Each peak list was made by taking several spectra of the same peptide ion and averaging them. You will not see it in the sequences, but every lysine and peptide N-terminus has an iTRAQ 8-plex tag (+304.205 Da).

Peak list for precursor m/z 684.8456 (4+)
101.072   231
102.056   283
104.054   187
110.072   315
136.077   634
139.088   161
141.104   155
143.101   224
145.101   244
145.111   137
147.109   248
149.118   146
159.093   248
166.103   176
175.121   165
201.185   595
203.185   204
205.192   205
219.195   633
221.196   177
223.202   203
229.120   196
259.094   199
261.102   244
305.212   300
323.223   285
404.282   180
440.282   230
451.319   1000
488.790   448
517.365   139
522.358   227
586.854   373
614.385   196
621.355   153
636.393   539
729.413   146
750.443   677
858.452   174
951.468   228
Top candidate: TSQNSELNNMQDLVEDYK [90%]
Modified residues: only the fixed ones | Elemental formula: C101[13C]14H186N30[15N]2O42S | Order taken from the database: T1-Q3, N4-E6, L7-V14
Interpreted peaks: 101.072 -> Imm-Q; 102.056 -> Imm-E; 104.054 -> Imm-M; 136.077 -> Imm-Y; 305.212 -> intact tag; 451.319 -> y1; 614.385 -> y2; 621.355 -> b3; 729.413 -> y3; 858.452 -> y4; 951.468 -> b6

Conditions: The sample is from Escherichia coli. Peptide fragmentation: HCD.